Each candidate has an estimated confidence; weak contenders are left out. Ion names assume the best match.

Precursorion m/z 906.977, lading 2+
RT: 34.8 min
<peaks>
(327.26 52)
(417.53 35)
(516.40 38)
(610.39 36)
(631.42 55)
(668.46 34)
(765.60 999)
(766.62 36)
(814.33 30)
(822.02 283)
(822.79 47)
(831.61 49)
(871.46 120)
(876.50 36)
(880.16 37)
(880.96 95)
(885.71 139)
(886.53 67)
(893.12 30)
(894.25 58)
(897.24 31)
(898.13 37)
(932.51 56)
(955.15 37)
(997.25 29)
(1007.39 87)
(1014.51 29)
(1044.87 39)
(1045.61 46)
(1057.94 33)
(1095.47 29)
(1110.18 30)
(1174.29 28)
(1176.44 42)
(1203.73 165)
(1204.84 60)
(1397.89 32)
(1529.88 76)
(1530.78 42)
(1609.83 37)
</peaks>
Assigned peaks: 516.40 = y6, 610.39 = b6, 631.42 = y7, 765.60 = y15²⁺, 822.02 = y16²⁺, 831.61 = y9, 898.13 = p-H2O²⁺, 1203.73 = y12, 1204.84 = y12 iso1, 1529.88 = y15, 1530.78 = y15 iso1, 1609.83 = b16
ID: GILPNDPFQSIDVGGVGK
Match probability: 90%
Chemical formula: C81H129N21O26 | Matched intensity: 58% | Bond coverage: 7 of 17 | Precursor neutral mass: 1811.939 Da | Residues whose order the peaks leave open: G1-I2, P4-D6, P7-Q9, S10-I11, V13-V16, G17-K18

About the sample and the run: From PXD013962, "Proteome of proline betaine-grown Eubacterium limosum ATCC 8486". Source species: Eubacterium limosum. The protein sample was treated with trypsin for digestion. Instrument used: Orbitrap Fusion. Low-resolution MS/MS; allow 0.5 m/z on fragment masses.